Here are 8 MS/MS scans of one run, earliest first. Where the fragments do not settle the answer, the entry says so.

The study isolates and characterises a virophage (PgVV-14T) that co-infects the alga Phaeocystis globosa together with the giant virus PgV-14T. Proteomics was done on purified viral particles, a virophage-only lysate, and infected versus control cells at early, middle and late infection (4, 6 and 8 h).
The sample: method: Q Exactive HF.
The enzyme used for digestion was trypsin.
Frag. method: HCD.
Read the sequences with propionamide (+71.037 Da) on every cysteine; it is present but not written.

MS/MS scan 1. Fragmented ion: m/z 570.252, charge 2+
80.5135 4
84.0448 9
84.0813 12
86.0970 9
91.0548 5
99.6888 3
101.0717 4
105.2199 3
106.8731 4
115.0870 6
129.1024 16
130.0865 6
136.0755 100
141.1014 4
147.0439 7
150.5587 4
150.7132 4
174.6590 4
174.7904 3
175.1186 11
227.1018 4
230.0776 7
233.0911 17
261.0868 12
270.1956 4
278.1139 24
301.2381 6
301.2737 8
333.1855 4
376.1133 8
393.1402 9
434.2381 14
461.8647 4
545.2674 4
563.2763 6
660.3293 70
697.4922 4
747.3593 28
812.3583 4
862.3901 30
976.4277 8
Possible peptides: unidentified

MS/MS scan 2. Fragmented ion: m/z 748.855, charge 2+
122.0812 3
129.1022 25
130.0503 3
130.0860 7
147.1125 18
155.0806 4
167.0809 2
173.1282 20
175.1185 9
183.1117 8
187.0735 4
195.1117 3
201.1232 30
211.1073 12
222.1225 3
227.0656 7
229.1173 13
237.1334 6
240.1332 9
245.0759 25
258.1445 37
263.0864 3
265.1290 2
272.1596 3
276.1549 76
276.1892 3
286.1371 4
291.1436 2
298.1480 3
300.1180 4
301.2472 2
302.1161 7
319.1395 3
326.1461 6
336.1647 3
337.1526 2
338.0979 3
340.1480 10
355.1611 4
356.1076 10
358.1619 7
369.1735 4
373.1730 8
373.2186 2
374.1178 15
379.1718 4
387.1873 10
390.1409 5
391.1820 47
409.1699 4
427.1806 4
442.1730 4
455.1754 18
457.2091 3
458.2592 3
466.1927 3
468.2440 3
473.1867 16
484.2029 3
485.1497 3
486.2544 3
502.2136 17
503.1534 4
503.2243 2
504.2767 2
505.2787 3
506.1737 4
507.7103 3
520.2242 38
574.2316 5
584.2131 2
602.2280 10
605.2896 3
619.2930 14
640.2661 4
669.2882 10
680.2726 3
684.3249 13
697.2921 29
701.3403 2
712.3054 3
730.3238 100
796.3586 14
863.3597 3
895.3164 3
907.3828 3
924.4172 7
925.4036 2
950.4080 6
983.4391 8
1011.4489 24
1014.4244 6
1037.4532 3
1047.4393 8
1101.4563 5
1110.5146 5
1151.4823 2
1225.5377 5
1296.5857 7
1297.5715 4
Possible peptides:
* TVADVSQVGGGSTM[+31.9898]R | probable, 85%
Modifications: dioxidation on M14 | Bonds covered: 9 of 14 | Source protein: Plasma membrane ATPase (PANT1444_LOCUS19068, A0A7S0I0Q1)
Fragment assignments: 201.12 [b2+]; 697.29 [y7+]; 1011.45 [y10+]; 173.13 [a2+]; 796.36 [y8+]; 684.32 [b7-NH3+]; 340.15 [y7-H2O++]; 387.19 [b4+]; 175.12 [y1+]; 183.11 [b2-H2O+]; 373.17 [int ADVS]; 1296.59 [y13+]; 924.42 [y9+]; 1110.51 [y11+]; 1225.54 [y12+]; 640.27 [y6+]; 369.17 [b4-H2O+]; 286.14 [int VAD]; 486.25 [b5+]; 468.24 [b5-H2O+]; 680.27 [y7-NH3+]; 272.16 [b3+]; 458.26 [a5+]; 907.38 [y9-NH3+]; 701.34 [b7+]

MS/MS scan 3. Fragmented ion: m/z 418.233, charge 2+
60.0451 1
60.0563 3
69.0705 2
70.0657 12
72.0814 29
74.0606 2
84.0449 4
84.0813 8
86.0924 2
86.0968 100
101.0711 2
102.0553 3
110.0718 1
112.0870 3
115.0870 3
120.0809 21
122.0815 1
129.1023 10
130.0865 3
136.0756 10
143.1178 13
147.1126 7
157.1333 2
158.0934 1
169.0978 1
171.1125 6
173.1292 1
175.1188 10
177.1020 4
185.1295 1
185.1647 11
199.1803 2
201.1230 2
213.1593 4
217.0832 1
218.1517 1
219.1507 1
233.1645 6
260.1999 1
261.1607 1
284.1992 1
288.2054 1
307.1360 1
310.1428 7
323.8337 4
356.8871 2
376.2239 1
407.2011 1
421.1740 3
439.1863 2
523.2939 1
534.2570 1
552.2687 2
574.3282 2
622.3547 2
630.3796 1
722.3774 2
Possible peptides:
* IGLLEM[+31.9898]K | favoured, 75%
Fragment assignments: 86.10 [imm L/I]; 143.12 [a2+]; 129.10 [y1-H2O+]; 84.08 [imm K-NH3]; 147.11 [y1+]; 310.14 [y2+]; 171.11 [b2+]; 84.04 [imm E-H2O]; 130.09 [y1-NH3+]; 421.17 [y3-H2O+]; 102.06 [imm E]; 552.27 [y4+]; 722.38 [y6+]; 439.19 [y3+]; 284.20 [b3+]; 534.26 [y4-H2O+]

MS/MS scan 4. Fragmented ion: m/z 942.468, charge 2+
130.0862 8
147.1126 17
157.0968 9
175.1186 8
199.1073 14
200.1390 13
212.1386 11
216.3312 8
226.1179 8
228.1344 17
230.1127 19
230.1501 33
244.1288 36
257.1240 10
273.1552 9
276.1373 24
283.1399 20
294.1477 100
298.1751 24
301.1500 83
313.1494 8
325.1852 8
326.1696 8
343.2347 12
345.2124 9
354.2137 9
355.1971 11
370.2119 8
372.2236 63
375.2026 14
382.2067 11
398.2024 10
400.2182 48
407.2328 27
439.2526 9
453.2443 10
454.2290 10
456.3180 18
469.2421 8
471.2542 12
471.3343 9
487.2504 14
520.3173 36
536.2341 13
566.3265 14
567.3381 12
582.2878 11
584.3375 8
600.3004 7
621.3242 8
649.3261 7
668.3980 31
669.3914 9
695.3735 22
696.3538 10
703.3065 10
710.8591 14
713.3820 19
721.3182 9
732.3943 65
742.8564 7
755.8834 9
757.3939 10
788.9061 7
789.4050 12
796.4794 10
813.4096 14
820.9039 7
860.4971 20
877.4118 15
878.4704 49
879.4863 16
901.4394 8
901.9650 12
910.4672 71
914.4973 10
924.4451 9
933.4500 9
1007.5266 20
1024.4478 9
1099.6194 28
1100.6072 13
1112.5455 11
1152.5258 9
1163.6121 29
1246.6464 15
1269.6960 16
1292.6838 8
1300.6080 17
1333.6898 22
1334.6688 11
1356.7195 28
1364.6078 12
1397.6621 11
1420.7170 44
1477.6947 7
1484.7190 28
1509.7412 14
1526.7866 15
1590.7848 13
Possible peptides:
* SGVGVSSM[+31.9898]GVMKPDLIM[+15.9949]K | uncertain, 55%
* SGVGVSSMGVM[+31.9898]KPDLIM[+15.9949]K | outside chance, 35%
Source protein: V-type proton ATPase proteolipid subunit (PANT1444_LOCUS14458, A0A7S0EZ97)
Fragment assignments (best match): 294.15 [y2+]; 301.15 [b4+]; 910.47 [prec-CH4SO++]; 732.39 [y6+]; 372.22 [a5+]; 400.22 [b5+]; 1420.72 [y13-CH4SO+]; 520.32 [y4+]; 244.13 [b3+]; 230.15 [y2-CH4SO+]; 668.40 [y6-CH4SO+]; 1484.72 [y13+]; 407.23 [y3+]; 276.14 [y2-H2O+]; 1333.69 [y12-CH4SO+]; 283.14 [b4-H2O+]; 860.50 [y7+]; 456.32 [y4-CH4SO+]; 147.11 [y1+]; 1246.65 [y11-CH4SO+]; 487.25 [b6+]; 710.86 [y13-CH4SO++]; 1590.78 [b16+]; 343.23 [y3-CH4SO+]; 789.41 [y15-CH4SO++ isotope]; 1364.61 [b14+]; 382.21 [b5-H2O+]; 1397.66 [y12+]; 1152.53 [b12+]; 273.16 [a4+]; 1024.45 [b11+]; 439.25 [int PDLI]; 933.45 [prec-H2O++]; 130.09 [y1-NH3+]; 226.12 [b3-H2O+]; 326.17 [int PDL]; 469.24 [b6-H2O+]; 1477.69 [b15+]; 742.86 [y13++]; 788.91 [y15-CH4SO++]; 820.90 [y15++]

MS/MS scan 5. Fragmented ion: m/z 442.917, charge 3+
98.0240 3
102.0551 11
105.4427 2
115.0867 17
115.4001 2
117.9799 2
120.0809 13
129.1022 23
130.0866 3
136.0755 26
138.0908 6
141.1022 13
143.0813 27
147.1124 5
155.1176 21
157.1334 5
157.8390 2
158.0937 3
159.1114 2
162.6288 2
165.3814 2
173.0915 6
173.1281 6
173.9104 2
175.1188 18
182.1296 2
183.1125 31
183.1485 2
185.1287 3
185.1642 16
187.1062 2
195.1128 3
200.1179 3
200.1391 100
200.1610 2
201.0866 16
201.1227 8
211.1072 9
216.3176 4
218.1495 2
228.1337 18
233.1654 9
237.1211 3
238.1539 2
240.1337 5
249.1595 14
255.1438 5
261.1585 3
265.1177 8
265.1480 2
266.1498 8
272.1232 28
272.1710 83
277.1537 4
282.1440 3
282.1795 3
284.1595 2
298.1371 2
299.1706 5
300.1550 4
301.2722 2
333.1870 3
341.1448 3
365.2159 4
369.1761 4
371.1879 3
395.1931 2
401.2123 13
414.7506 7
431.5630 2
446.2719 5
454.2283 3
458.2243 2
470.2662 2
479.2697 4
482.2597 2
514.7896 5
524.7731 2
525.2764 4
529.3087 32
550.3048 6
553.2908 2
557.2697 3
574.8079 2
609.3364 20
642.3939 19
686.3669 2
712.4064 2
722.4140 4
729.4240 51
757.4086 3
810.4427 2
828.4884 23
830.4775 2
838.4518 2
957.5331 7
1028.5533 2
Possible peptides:
* NLAAEVSVK[+14.0157]EPR | outside chance, 30%
Fragment assignments: 200.14 [a2+]; 272.17 [y2+]; 729.42 [y6+]; 272.12 [int AAE]; 143.08 [int AA]; 828.49 [y7+]; 642.39 [y5+]; 175.12 [y1+]; 228.13 [b2+]; 115.09 [int AA-CO]; 201.09 [int AE]; 401.21 [y3+]; 102.06 [imm E]; 211.11 [b2-NH3+]; 957.53 [y8+]; 414.75 [y7++]; 550.30 [y10++]; 173.09 [int AE-CO]; 514.79 [y9++]; 299.17 [b3+]; 255.14 [y2-NH3+]; 157.13 [int LA-CO]; 479.27 [y8++]; 365.22 [y6++]; 300.16 [int AEV]; 282.14 [b3-NH3+]; 158.09 [y1-NH3+]; 185.13 [int LA]; 470.27 [y8-H2O++]; 187.11 [int VS]; 159.11 [int VS-CO]

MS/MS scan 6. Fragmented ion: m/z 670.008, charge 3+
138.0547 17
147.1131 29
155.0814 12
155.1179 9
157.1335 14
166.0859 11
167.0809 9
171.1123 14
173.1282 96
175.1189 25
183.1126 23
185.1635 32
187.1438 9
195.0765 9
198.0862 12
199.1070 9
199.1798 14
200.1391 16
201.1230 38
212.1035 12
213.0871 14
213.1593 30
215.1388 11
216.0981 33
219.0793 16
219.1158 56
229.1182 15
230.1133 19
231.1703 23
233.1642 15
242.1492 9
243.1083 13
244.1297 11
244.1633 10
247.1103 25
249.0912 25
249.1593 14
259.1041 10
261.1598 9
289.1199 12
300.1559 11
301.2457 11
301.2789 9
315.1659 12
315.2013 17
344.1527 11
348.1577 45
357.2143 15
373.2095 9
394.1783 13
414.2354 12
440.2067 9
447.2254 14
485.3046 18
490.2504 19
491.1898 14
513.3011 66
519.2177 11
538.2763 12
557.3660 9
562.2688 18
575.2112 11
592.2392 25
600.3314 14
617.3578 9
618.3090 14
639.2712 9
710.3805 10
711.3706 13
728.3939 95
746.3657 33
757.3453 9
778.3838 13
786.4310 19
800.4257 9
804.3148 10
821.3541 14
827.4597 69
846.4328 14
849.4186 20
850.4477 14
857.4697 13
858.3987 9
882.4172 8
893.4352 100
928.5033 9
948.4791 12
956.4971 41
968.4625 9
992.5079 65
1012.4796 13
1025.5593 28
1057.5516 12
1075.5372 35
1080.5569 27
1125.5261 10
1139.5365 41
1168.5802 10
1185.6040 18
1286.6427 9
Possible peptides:
* KIDGVSQVETQTM[+15.9949]TNQVL selected as M+1 | secure, 98%
Modifications: oxidation on M13 | Bonds covered: 11 of 17 | Source protein: Uncharacterized protein (PANT1444_LOCUS17507, A0A7S0NB29)
Fragment assignments: 728.39 [b7+]; 827.46 [b8+]; 513.30 [b5+]; 956.50 [b9+]; 213.16 [y2-H2O+]; 231.17 [y2+]; 485.30 [a5+]; 1185.60 [b11+]; 357.21 [b3+]; 600.33 [b6+]; 491.19 [int M[+15.9949]TNQ]; 711.37 [b7-NH3+]; 315.17 [int VSQ]; 414.24 [b4+]; 1057.55 [b10+]; 344.15 [int TNQ]; 244.13 [int GVS]; 710.38 [b7-H2O+]; 1168.58 [b11-NH3+]; 928.50 [a9+]; 199.11 [b4-NH3++]; 1286.64 [b12+]

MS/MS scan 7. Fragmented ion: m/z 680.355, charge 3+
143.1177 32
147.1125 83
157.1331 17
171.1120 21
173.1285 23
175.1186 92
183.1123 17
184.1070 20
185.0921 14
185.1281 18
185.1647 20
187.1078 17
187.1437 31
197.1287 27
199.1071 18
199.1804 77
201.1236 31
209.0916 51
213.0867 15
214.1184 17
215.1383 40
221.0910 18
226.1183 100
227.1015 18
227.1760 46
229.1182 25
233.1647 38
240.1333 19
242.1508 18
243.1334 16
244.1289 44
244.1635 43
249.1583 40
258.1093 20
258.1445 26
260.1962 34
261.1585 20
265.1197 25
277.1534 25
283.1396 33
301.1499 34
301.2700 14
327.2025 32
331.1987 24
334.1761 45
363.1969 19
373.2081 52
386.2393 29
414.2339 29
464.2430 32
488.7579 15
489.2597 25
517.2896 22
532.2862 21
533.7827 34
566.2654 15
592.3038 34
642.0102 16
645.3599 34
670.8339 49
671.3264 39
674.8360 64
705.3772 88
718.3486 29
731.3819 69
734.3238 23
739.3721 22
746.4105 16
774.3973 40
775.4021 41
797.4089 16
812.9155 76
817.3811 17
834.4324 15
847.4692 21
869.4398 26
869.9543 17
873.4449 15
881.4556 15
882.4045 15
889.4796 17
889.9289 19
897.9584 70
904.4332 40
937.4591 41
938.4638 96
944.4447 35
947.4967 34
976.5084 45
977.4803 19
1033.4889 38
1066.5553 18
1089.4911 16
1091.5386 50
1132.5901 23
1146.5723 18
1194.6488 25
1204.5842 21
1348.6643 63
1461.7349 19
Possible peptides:
* DKGLYLGSLDETTRDNIK selected as M+1 | secure, 99%
Modifications: none | Bonds covered: 14 of 17 | Source protein: Glutamate-1-semialdehyde 2,1-aminomutase (PANT1444_LOCUS8725, A0A7S0HM76)
Fragment assignments: 226.12 [b2-H2O+]; 147.11 [y1+]; 812.92 [y14++]; 897.96 [y16++]; 731.38 [y13++]; 674.84 [y12++]; 1348.66 [y12+]; 1091.54 [y9+]; 334.18 [int GLY]; 976.51 [y8+]; 244.13 [b2+]; 775.40 [b14++]; 937.46 [b17-H2O++]; 301.15 [b3+]; 645.36 [y5+]; 260.20 [y2+]; 283.14 [b3-H2O+]; 414.23 [b4+]; 386.24 [a4+]; 258.14 [int LGS]; 869.44 [y15++]; 489.26 [y4+]; 847.47 [y7+]; 1461.73 [y13+]; 240.13 [int LGS-H2O]; 889.93 [b16++]; 227.10 [b2-NH3+]; 199.11 [b4-NH3++]; 746.41 [y6+]; 488.76 [y8++]; 834.43 [b8+]

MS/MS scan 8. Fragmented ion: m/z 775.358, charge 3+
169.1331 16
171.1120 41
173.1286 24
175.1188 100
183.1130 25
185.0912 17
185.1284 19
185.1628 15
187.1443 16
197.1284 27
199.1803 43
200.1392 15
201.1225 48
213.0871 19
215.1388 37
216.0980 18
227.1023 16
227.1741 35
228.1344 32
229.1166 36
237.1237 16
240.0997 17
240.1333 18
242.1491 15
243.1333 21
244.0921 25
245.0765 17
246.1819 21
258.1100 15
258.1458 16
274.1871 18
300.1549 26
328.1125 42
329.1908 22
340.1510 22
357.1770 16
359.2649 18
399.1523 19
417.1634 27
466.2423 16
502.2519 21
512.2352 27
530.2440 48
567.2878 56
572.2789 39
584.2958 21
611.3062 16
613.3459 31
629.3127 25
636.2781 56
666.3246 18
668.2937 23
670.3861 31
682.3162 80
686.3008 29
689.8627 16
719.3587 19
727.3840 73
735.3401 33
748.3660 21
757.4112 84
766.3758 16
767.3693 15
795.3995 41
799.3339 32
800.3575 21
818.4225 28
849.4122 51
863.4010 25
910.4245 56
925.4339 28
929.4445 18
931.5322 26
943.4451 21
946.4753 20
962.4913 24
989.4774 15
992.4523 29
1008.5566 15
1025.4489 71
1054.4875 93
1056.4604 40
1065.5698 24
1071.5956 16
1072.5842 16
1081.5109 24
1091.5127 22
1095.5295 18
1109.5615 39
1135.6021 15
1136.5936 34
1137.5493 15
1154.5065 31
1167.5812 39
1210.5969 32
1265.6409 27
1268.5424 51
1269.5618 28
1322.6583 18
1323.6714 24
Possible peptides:
* SRGNVVNPDDIVEQYGADAM[+15.9949]R selected as M+2 | uncertain, 45%
* SRGNVVNPDDIVEQ[+0.9840]YGADAM[+15.9949]R selected as M+1 | outside chance, 30%
Fragment assignments (best match): 175.12 [y1+]; 1054.49 [b10+]; 727.38 [b7+]; 636.28 [y6+]; 1056.46 [y9+]; 572.28 [y6-CH4SO+]; 1167.58 [b11+]; 735.34 [y7-CH4SO+]; 799.33 [y7+]; 613.35 [b6+]; 992.45 [b19-NH3++]; 863.40 [b16-H2O++]; 1091.51 [y10-CH4SO+]; 584.30 [b11++]